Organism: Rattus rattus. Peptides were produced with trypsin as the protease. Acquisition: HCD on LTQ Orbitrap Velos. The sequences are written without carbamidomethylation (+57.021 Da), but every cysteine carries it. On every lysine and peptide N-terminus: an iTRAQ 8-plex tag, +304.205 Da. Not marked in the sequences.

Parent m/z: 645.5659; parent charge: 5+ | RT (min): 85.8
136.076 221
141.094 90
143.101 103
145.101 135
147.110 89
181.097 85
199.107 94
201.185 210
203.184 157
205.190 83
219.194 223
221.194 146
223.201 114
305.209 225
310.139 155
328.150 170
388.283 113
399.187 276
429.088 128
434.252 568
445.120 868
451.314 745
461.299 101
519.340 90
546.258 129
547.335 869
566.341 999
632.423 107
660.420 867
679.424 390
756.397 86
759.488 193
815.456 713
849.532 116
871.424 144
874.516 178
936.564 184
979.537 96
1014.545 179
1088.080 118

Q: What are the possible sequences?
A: ELLVDCYKPTEAFISGLLDK (prob. 0.99)

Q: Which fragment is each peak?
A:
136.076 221 imm. Y
141.094 90 unknown
143.101 103 unknown
145.101 135 unknown
147.110 89 unknown
181.097 85 int. PT-H2O
199.107 94 int. PT
201.185 210 unknown
203.184 157 unknown
205.190 83 unknown
219.194 223 unknown
221.194 146 unknown
223.201 114 unknown
305.209 225 cleaved tag
310.139 155 int. PTE-H2O
328.150 170 int. PTE
388.283 113 unknown
399.187 276 int. PTEA
429.088 128 unknown
434.252 568 b1
445.120 868 unknown
451.314 745 y1
461.299 101 unknown
519.340 90 a2
546.258 129 int. PTEAF
547.335 869 b2
566.341 999 y2
632.423 107 a3
660.420 867 b3
679.424 390 y3
756.397 86 int. CYK
759.488 193 b4
815.456 713 b8++
849.532 116 y5
871.424 144 int. DCYK
874.516 178 b5
936.564 184 y6
979.537 96 unknown
1014.545 179 b12++
1088.080 118 b13++

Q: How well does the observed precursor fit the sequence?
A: The expected m/z is 645.5668, making the error -1.5 ppm.

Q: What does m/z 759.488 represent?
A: You are looking at b4 at m/z 759.488, which corresponds to the first 4 residues (ELLV), charge 1+.